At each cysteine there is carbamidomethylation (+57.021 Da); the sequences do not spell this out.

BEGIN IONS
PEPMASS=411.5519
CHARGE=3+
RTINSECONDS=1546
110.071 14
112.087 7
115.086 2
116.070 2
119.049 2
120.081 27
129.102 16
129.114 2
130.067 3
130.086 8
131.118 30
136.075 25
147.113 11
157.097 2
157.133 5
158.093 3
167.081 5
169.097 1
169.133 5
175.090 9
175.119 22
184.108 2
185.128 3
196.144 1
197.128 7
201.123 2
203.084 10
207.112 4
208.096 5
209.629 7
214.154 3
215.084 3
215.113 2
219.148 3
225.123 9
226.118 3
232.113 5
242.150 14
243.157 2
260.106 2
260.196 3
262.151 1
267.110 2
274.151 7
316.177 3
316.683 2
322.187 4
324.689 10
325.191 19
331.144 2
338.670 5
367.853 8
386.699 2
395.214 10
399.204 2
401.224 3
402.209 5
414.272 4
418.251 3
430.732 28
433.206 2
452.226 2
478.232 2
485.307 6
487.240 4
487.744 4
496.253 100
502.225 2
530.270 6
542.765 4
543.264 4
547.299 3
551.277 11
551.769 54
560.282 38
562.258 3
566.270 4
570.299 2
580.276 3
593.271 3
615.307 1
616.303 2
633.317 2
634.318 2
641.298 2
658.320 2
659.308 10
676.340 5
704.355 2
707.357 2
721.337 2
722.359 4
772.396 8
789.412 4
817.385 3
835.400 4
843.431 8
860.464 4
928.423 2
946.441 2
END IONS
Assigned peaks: y1 = 175.119 | y3 = 418.251 | y3^2 = 209.629 | y4 = 547.299 | y4^2 = 274.151 | y5 = 676.340 | y5^2 = 338.670 | y6^2 = 395.214 | y7 = 860.464 | y7^2 = 430.732 | y8^2 = 496.253 | y9^2 = 560.282 | b2 = 242.150 | y1-17 = 158.093 | y3-17 = 401.224 | y4-17 = 530.270 | y5-18 = 658.320 | y5-17 = 659.308 | y6-17 = 772.396 | y6-17^2 = 386.699 | y7-17 = 843.431 | y8-17^2 = 487.744 | y9-18^2 = 551.277 | y9-17^2 = 551.769 | b2-17 = 225.123 | a2 = 214.154 | internal AL-28 = 157.133 | internal MA-28 = 175.090 | internal AL = 185.128 | internal MA = 203.084 | internal QM-28 = 232.113 | internal QM = 260.106 | internal QMA = 331.144 | internal EESR = 502.225 | Imm-R-17 = 112.087 | Imm-R = 129.114
Peptide call: LQMALEESRR (0.99)
Chemical formula: C50H89N17O17S | Monoisotopic mass: 1231.6343 Da | Error: -0.4 ppm | Share of listed intensity explained: 56% | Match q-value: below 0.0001 | Observed mass: 1231.634 Da | Residues the ladder does not order: S8-R9

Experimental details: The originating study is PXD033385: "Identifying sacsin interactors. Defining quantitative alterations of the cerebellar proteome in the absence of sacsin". Species in the dataset: Homo sapiens and Mus musculus. Enzyme: trypsin. Frag. method: HCD.